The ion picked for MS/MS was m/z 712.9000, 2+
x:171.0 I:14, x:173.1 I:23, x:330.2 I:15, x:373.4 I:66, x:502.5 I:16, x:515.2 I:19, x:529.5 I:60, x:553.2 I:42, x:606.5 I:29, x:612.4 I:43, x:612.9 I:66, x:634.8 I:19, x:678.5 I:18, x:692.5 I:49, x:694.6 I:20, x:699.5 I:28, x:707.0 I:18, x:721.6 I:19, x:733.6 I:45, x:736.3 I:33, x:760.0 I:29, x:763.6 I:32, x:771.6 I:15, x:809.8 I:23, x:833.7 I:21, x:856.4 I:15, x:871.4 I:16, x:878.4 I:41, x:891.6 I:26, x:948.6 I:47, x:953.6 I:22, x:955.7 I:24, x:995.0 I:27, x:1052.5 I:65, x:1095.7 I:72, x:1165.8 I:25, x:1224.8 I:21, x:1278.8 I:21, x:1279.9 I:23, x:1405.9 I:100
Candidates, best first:
- TVEFGQAYGVLIK (secure)
Calculated monoisotopic mass: 1423.7711 Da; Bond coverage: 11 of 12; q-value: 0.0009; Protein match: Thiol peroxidase (tpx, A0A975B6W3); Protein positions: 115-127; Protein's organism: Desulfonema limicola; Residues whose order the peaks leave open: T1-V2
Explained peaks: 330.2 = b3; 373.4 = y3; 529.5 = y5; 612.9 = y11(2+); 692.5 = y6; 733.6 = b7; 763.6 = y7; 891.6 = y8; 948.6 = y9; 953.6 = b9; 1052.5 = b10; 1095.7 = y10; 1165.8 = b11; 1224.8 = y11; 1278.8 = b12

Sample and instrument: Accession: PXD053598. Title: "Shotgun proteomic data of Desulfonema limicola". The sample under study is from Desulfonema limicola str. Jadebusen. Proteogenomic study of substrate-dependent catabolic and regulatory networks in the sulfate-reducing family Desulfobacteraceae. This dataset covers shotgun proteomes (soluble fraction) of Desulfonema limicola grown anaerobically with different organic substrates, here butyrate and a fatty acid mix, in biological replicates. Protein digestion was performed with trypsin. The instrument in this experiment was Bruker Daltonics amaZon series. MS2 resolution: low (0.5 m/z tolerance).